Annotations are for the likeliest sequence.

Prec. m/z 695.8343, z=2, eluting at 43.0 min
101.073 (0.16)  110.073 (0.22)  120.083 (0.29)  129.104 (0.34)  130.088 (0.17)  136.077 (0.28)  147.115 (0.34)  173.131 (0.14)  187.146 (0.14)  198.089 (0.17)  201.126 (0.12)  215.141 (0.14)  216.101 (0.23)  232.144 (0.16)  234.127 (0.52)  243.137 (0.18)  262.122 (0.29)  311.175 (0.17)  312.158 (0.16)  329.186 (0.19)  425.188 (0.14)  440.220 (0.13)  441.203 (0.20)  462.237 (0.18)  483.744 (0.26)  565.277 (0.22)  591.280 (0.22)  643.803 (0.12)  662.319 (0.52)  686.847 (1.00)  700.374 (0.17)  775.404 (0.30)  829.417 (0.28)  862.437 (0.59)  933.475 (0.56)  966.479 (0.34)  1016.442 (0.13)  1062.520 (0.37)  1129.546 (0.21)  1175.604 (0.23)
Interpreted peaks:
110.073 → imm(H)
120.083 → imm(F)
129.104 → y1-H2O
130.088 → y1-NH3
136.077 → imm(Y)
147.115 → y1
234.127 → a2
262.122 → b2
425.188 → b3
483.744 → y8^2
565.277 → y9^2
700.374 → y6
829.417 → y7
966.479 → y8
1129.546 → y9
First choice: NFYHEYGFSVK (secure, 99%)
Modifications: none; Elemental formula: C67H87N15O18; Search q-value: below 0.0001; Observed mass: 1389.654 Da; Order not fixed by the main ion series: N1-F2, Y6-V10
Probable co-eluting peptide: QSLEASLAETEGR (2+, m/z 695.85): b2 216.101, y2 232.144, b3 329.186, y4 462.237, y5 591.280, y6 662.319, y7 775.404, y8 862.437, y9 933.475, y10 1062.520, y11 1175.604

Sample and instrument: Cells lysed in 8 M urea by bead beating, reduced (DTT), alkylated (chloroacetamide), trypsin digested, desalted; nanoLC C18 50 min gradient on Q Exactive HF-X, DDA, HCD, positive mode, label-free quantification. Sample conditions: material: bacterial cells; medium: meat simulation medium; time: exponential growth phase. Proteins were subjected to digestion with trypsin. Mass spectrometer Q Exactive HF-X, fragmentation HCD.